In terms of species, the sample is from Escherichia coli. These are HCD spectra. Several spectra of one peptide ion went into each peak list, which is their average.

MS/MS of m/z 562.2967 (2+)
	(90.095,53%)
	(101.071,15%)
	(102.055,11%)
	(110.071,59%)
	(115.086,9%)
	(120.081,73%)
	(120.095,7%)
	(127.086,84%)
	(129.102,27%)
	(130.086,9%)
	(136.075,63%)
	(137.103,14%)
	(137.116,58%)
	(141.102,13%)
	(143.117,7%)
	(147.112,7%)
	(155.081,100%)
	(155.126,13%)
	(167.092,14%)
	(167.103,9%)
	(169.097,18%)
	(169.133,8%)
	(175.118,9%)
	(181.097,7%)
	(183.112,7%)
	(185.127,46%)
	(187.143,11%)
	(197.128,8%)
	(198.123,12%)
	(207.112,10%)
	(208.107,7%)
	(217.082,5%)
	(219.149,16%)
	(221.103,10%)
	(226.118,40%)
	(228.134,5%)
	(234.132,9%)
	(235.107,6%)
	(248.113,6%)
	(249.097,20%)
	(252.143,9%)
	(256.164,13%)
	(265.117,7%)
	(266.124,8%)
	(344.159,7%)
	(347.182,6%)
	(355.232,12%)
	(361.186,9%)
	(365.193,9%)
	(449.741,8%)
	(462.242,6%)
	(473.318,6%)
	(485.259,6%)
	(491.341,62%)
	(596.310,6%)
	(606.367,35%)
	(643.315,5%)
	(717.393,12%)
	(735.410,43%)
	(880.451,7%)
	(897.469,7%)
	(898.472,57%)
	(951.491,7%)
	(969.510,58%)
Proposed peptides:
#1 GPAYEDK(+8)VAR(+10) (prob. 99%)
Chemical formula: C36[13C]12H76N8[15N]6O16; Protein match: Adenylosuccinate synthetase (purA, P0A7D4); Location: 135-144; Order not fixed by the main ion series: G1-P2
Fragment annotation: imm(E) 102.055; a2 127.086; imm(Y) 136.075; int(PA-CO) 141.102; b2 155.081; int(PA) 169.097; y1 185.127; a3 198.123; int(AY-CO) 207.112; b3-H2O 208.107; b3 226.118; int(AY) 235.107; int(DK(+8)) 252.143; y2 256.164; y3 355.232; y7++ 449.741; y8++ 485.259; y4 491.341; y5 606.367; y6-H2O 717.393; y6 735.410; y7 898.472; y8-H2O 951.491; y8 969.510